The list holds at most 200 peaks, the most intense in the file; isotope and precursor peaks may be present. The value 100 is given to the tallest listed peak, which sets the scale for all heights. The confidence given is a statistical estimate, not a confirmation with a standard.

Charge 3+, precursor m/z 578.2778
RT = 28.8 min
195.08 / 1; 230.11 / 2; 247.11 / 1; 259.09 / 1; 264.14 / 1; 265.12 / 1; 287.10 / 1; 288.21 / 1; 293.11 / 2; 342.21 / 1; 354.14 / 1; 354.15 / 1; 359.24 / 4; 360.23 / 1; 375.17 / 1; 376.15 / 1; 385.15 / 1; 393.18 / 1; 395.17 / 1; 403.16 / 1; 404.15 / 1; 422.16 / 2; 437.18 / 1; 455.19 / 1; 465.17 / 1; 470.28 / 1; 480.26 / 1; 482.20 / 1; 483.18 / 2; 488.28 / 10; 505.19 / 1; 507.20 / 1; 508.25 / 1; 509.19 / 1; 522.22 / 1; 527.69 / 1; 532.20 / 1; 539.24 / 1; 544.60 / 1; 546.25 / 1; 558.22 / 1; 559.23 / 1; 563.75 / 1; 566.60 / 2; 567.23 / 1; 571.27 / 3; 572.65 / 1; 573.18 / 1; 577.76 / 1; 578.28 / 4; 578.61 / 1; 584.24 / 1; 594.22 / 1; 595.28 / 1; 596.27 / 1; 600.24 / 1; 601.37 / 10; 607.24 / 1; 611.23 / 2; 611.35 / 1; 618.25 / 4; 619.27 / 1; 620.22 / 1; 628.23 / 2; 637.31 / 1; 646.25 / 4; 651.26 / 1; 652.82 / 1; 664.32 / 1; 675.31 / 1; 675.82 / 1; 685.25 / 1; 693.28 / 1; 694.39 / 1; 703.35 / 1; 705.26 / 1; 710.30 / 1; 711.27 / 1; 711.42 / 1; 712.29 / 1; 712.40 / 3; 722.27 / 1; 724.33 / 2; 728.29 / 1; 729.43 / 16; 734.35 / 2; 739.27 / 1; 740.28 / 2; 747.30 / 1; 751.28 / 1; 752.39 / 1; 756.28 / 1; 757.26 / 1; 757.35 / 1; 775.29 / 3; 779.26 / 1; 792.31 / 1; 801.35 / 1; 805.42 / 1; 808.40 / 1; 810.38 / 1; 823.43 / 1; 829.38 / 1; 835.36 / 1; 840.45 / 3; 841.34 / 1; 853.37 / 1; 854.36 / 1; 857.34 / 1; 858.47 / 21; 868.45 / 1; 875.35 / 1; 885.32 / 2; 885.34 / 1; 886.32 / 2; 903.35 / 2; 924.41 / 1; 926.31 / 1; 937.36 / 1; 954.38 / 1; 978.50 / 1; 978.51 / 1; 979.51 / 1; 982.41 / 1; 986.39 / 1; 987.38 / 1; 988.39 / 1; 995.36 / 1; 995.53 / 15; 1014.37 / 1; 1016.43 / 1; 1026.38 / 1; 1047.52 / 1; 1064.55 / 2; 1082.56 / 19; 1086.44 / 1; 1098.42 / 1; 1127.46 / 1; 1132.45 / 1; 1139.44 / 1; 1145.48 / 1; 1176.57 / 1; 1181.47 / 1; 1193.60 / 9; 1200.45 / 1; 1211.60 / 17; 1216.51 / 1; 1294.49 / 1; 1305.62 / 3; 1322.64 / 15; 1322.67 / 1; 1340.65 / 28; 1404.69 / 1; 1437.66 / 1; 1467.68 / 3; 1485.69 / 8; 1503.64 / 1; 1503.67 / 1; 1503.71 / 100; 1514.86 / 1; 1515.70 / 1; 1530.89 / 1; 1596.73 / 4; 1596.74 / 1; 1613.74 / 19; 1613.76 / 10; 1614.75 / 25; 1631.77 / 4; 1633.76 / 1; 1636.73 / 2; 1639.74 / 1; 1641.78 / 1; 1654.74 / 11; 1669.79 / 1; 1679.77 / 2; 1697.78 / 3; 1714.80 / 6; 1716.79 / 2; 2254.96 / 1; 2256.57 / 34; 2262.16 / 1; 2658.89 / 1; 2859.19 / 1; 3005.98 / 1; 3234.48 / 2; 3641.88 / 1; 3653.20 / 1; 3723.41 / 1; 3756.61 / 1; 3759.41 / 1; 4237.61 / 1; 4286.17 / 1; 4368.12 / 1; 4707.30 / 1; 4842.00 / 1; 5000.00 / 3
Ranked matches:
1. TQYEESHEQIEALR: high
Molecular formula: C73H113N21O28 | Calculated monoisotopic mass: 1731.8064 Da | Error: +3.0 ppm | Measured neutral mass: 1731.812 Da
Fragment annotation: 288.21 y2; 359.24 y3; 488.28 y4; 601.37 y5; 729.43 y6; 858.47 y7; 995.53 y8; 1082.56 y9; 1211.60 y10; 1340.65 y11; 1503.71 y12; 1631.77 y13; 544.60 y13(3+); 230.11 b2; 393.18 b3; 522.22 b4; 651.26 b5; 1132.45 b9; 342.21 y3-NH3; 470.28 y4-H2O; 712.40 y6-NH3; 840.45 y7-H2O; 978.50 y8-NH3; 1064.55 y9-H2O; 1193.60 y10-H2O; 1322.64 y11-H2O; 1485.69 y12-H2O; 1613.76 y13-H2O; 1614.75 y13-NH3; 375.17 b3-H2O; 376.15 b3-NH3; 505.19 b4-NH3; 986.39 b8-H2O; 558.22 b9-NH3(2+); 578.28 precursor(3+); 259.09 int. EE; 265.12 int. YE-CO; 293.11 int. YE; 354.14 int. ESH; 395.17 int. HEQ; 404.15 int. YEE-H2O; 422.16 int. YEE; 483.18 int. EESH; 509.19 int. YEES; 578.61 precursor(3+)+i; 979.51 y8-NH3+i

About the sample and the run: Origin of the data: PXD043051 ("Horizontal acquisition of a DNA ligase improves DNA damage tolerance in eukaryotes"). The material is from Adineta vaga. The digesting enzyme was trypsin. MS used: timsTOF Pro.